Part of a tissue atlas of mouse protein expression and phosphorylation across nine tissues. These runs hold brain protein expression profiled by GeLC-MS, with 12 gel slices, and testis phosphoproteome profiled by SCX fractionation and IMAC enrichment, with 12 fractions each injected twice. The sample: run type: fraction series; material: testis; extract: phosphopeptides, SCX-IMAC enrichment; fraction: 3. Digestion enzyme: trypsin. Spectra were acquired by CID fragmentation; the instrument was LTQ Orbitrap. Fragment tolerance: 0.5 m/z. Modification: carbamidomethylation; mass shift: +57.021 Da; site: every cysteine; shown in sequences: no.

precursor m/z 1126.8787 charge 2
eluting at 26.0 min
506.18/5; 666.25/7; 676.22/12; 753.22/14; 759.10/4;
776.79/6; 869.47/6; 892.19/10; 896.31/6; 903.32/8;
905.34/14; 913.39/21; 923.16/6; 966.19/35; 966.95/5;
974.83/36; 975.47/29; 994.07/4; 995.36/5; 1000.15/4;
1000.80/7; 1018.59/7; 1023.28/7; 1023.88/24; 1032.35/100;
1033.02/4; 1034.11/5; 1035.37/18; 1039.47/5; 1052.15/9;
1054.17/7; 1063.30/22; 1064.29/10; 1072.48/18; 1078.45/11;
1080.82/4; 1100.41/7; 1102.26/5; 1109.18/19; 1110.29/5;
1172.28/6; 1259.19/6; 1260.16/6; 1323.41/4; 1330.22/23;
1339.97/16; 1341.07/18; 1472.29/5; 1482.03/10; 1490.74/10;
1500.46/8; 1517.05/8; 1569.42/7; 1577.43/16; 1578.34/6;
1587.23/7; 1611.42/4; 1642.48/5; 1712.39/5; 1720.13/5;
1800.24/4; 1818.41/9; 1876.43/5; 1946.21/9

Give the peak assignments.
y5 = 506.18, y6 = 666.25, b5 = 676.22, y7 = 753.22, y16++ = 869.47, y8-NH3 = 896.31, b7-H2O = 905.34, y8 = 913.39, b7 = 923.16, a8 = 966.19, y18++ = 974.83, b8 = 994.07, y9 = 1000.15, y19-H2O++ = 1023.28, y19++ = 1032.35, b9-H2O = 1063.30, y11 = 1172.28, y12 = 1259.19, y12 13C = 1260.16, b12-NH3 = 1323.41, y13 = 1330.22, b13 = 1500.46, b14-H2O = 1569.42, y15 = 1577.43, y15 13C = 1578.34, b14 = 1587.23, b16 = 1818.41

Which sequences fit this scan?
(ac)-M(ox)DPNCSCASDGSCSCAGACK - 99%

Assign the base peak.
Peak m/z 1032.35 -> y19++: the last 19 residues (DPNCSCASDGSCSCAGACK), charge 2+.

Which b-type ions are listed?
b5, b7, b8, b13, b14 and b16.

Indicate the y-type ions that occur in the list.
y5, y6, y7, y8, y9, y11, y12, y13, y15, y16, y18 and y19.